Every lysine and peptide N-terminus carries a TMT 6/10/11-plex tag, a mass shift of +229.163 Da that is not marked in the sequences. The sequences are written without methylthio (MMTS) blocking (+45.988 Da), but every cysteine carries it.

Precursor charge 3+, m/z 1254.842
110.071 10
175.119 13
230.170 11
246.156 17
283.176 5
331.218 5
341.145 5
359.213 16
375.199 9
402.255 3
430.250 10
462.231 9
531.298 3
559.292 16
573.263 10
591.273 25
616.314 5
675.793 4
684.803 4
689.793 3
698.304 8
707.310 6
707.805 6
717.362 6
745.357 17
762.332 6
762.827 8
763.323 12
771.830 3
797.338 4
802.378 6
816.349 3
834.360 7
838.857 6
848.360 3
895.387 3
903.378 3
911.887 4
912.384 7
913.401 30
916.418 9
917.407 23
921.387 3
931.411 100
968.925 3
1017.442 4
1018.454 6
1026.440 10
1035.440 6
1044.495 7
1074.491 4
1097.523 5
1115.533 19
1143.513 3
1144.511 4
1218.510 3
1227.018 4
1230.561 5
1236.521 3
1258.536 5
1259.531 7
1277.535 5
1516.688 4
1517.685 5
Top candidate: EAEGEGNTGS(+79.97)DHQS(+79.97)TELDGTQDAIPAGDESEAR
Confidence: about even, 45%
Close rivals: EAEGEGNTGS(+79.97)DHQST(+79.97)ELDGTQDAIPAGDESEAR, less likely, 35%; EAEGEGNTGS(+79.97)DHQSTELDGT(+79.97)QDAIPAGDESEAR, less likely, 5%
Protein match: Isoform 2 of Sarcalumenin (Srl, Q7TQ48-1)
Taxon: Mus musculus
Neutral mass: 3761.504 Da
What each peak is, taking the likeliest candidate:
m/z 931.41: y9
m/z 913.40: y9-H2O
m/z 591.27: y5
m/z 1115.53: y11
m/z 246.16: y2
m/z 745.36: b5
m/z 559.29: b3
m/z 359.21: b1
m/z 175.12: y1
m/z 763.32: y7
m/z 230.17: intact tag
m/z 573.26: y5-H2O
m/z 110.07: immonium H
m/z 430.25: b2
m/z 916.42: b7
m/z 462.23: y4
m/z 375.20: y3
m/z 762.83: b13-H3PO4^2+ iso1
m/z 698.30: b12-H3PO4^2+
m/z 1044.50: y10
m/z 1259.53: b11-H3PO4 iso1
m/z 834.36: y8
m/z 802.38: b6
m/z 717.36: a5
m/z 762.33: b13-H3PO4^2+
m/z 331.22: a1
m/z 616.31: b4
m/z 341.15: internal PAGD
m/z 1517.69: y15 iso1
m/z 1230.56: y12
m/z 1097.52: y11-H2O
m/z 1258.54: b11-H3PO4
m/z 1074.49: b9
m/z 1516.69: y15
m/z 1144.51: b10-H3PO4 iso1
m/z 402.26: a2
m/z 1143.51: b10-H3PO4
m/z 531.30: a3

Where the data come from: The sample under study is from Mus musculus. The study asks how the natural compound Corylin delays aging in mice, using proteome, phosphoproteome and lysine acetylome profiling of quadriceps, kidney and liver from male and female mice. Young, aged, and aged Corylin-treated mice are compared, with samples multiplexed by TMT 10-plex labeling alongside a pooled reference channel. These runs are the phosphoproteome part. Protein cleavage by trypsin. Measured on Orbitrap Fusion Lumos.